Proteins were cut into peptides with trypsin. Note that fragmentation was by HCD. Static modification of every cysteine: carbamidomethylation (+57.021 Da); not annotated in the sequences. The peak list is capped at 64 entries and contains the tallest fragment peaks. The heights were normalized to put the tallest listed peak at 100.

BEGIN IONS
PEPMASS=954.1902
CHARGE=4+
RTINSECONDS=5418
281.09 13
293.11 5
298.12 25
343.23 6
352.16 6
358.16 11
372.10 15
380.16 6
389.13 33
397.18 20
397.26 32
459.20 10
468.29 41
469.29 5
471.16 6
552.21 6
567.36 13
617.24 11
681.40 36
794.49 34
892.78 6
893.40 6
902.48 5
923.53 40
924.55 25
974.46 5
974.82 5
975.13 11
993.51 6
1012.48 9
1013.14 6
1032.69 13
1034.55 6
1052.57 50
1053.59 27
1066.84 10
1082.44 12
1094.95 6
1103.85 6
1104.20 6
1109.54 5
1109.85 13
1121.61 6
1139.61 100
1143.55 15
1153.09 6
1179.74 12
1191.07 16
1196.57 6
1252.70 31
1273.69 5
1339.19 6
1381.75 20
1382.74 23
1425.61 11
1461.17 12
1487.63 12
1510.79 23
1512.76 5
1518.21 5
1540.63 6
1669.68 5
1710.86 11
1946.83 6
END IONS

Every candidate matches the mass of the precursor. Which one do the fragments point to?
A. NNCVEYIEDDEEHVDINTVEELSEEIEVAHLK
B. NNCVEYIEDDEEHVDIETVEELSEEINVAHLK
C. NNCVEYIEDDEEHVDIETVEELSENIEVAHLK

Which one? B, NNCVEYIEDDEEHVDIETVEELSEEINVAHLK.

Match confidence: almost certain
What each peak is:
* 397.26 = y3
* 468.29 = y4
* 567.36 = y5
* 681.40 = y6
* 794.49 = y7
* 923.53 = y8
* 1052.57 = y9
* 1139.61 = y10
* 1252.70 = y11
* 1381.75 = y12
* 1510.79 = y13
* 1710.86 = y15
* 1461.17 = y25 2+
* 974.46 = y25 3+
* 1109.54 = y28 3+
* 389.13 = b3
* 617.24 = b5
* 1034.55 = y9-H2O
* 1121.61 = y10-H2O
* 372.10 = b3-NH3
* 471.16 = b4-NH3
* 293.11 = int(EY)
* 352.16 = int(HVD)
* 358.16 = int(IED)
* 552.21 = int(CVEY)